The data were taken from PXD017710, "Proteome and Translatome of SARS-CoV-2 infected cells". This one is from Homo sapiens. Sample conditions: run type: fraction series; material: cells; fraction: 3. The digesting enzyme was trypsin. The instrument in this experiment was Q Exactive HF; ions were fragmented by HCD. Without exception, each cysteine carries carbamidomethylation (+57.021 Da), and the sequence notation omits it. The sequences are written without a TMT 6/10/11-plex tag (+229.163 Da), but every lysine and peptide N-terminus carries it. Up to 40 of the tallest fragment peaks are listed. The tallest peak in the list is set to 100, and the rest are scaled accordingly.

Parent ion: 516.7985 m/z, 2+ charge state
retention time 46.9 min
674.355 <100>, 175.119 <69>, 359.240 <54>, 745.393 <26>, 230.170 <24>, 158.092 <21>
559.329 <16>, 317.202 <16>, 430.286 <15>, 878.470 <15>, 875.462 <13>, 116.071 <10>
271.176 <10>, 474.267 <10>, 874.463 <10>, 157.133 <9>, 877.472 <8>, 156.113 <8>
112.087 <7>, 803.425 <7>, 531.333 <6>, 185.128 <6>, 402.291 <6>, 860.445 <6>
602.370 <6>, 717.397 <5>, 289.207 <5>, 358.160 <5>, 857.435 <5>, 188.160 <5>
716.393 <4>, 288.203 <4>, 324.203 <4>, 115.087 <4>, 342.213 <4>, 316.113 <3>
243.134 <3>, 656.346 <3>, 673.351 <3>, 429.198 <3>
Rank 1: SLEDALR
Posterior probability: 99%
Close rivals: none
Molecular formula: C41[13C]4H78N11[15N]O15; Calculated monoisotopic mass: 1031.5814 Da; Protein match: MICOS complex subunit MIC60 (IMMT, Q16891); Protein's organism: Homo sapiens; Measured neutral mass: 1031.582 Da
Peak assignments: Imm-R-NH3 112.087, int. AL-CO 157.133, y1-NH3 158.092, y1 175.119, int. AL 185.128, whole tag 230.170, int. LE 243.134, y2-NH3 271.176, y2 288.203, a1 289.207, int. EDA 316.113, b1 317.202, y3-NH3 342.213, int. LED 358.160, y3 359.240, a2 402.291, int. LEDA 429.198, b2 430.286, y4 474.267, a3 531.333, b3 559.329, b4-H2O 656.346, b4 674.355, y6 716.393, a5 717.397, b5 745.393